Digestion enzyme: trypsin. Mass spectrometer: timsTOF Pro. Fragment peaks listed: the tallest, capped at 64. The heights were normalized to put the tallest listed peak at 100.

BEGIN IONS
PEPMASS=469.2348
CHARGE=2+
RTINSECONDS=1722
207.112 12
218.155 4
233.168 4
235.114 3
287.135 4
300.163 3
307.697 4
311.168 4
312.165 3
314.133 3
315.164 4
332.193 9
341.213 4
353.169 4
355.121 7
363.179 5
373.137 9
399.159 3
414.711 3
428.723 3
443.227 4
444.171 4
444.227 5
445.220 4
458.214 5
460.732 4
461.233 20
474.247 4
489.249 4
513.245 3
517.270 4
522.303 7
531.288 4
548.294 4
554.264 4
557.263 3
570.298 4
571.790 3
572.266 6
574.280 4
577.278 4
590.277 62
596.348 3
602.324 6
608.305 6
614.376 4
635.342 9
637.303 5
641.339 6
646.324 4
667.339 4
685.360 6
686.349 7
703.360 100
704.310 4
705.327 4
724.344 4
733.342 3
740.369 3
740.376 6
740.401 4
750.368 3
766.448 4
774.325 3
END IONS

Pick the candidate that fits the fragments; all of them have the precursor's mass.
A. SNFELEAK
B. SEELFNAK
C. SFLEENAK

It's C: SFLEENAK.

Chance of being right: 99%
Fragment annotation: 207.112 -> a2 | 315.164 -> y3-NH3 | 332.193 -> y3 | 373.137 -> int. EEN | 443.227 -> y4-H2O | 444.171 -> int. EENA | 461.233 -> y4 | 572.266 -> y5-H2O | 590.277 -> y5 | 685.360 -> y6-H2O | 686.349 -> y6-NH3 | 703.360 -> y6 | 774.325 -> b7-NH3